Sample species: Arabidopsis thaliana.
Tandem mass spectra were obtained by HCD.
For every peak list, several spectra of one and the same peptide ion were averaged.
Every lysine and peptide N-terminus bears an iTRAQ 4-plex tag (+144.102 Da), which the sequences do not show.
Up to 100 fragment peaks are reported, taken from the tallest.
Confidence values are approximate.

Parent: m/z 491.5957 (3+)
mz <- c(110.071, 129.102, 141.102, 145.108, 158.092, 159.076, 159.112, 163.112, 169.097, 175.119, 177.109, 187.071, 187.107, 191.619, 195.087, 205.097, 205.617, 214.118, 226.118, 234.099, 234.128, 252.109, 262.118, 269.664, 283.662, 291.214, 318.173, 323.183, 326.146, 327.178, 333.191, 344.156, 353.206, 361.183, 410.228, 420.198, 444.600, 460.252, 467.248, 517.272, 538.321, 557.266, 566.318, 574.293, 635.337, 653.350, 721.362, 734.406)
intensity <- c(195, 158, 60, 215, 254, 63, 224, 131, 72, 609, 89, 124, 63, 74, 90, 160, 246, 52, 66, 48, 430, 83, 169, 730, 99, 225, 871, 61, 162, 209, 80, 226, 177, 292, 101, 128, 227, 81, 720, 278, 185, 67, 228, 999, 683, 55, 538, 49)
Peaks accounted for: 175.119 is y1 +R, 361.183 is y3 +GE, 460.252 is y4 +V, 517.272 is y5 +G, 574.293 is y6 +G, 721.362 is y7 +F, 353.206 is b2 +AH, 177.109 is b2++, 410.228 is b3 +G, 205.617 is b3++, 467.248 is b4 +G, 234.128 is b4++, 566.318 is b5 +V, 283.662 is b5++, 653.350 is b6 +S, 327.178 is b6++, 158.092 is y1-NH3, 344.156 is y3-NH3, 557.266 is y6-NH3, 635.337 is b6-H2O, 318.173 is b6-H2O++, 734.406 is b7-H2O, 538.321 is a5, 159.076 is internal-GE-CO, 159.112 is internal-VS-CO, 169.097 is internal-VS-H2O, 187.071 is internal-GE, 187.107 is internal-VS, 195.087 is internal-HG, 205.097 is internal-FG, 214.118 is internal-GGV, 252.109 is internal-HGG, 262.118 is internal-FGG, 110.071 is immonium H, 145.108 is cleaved tag
Suggested sequence: AHGGVSVFGGVGER, 99%
Mods: only the fixed ones
Theoretical neutral mass: 1471.7654 Da
Intensity explained: 81%
From protein: ATP synthase subunit beta, chloroplastic (atpB, P19366)
Location: 192-205
Taxon: Arabidopsis thaliana
Residues whose order the peaks leave open: A1-H2, G12-E13